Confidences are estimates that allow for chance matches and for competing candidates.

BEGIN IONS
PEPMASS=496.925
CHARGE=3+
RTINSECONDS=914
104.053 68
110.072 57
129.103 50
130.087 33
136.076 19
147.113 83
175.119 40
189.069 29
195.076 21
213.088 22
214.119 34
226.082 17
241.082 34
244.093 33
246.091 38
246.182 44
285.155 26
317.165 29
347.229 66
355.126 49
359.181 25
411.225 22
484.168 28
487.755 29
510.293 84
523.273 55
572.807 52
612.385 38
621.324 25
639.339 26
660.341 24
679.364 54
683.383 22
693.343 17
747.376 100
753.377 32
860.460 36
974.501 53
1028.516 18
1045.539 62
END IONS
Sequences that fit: {"MGGVVANISNQKDR": "confident"}
Modified residues: none; Elemental formula: C60H105N21O21S; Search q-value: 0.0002; Protein match: Outer membrane lipoprotein Slp, putative (VC_1987, Q9KQL1); Residues: 72-85; Organism: Vibrio cholerae; Residues whose order the peaks leave open: N10-D13
Matched peaks: {"175.119": "y1", "660.341": "y5", "747.376": "y6", "860.460": "y7", "974.501": "y8", "487.755": "y8^2+", "1045.539": "y9", "523.273": "y9^2+", "572.807": "y10^2+", "679.364": "y13^2+", "189.069": "b2", "246.091": "b3", "1028.516": "y9-NH3", "214.119": "int. GGV", "285.155": "int. VAN", "104.053": "immonium M"}

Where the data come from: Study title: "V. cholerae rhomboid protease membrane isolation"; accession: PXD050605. organism=Vibrio cholerae O1 biovar El Tor str. N16961. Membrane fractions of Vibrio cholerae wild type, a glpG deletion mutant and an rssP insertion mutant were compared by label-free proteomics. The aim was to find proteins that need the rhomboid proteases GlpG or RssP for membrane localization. Recorded for this sample: strain: N16961; material: membrane fraction; fraction: gel band 10. The proteins had been digested by trypsin. Run on Orbitrap Fusion Lumos.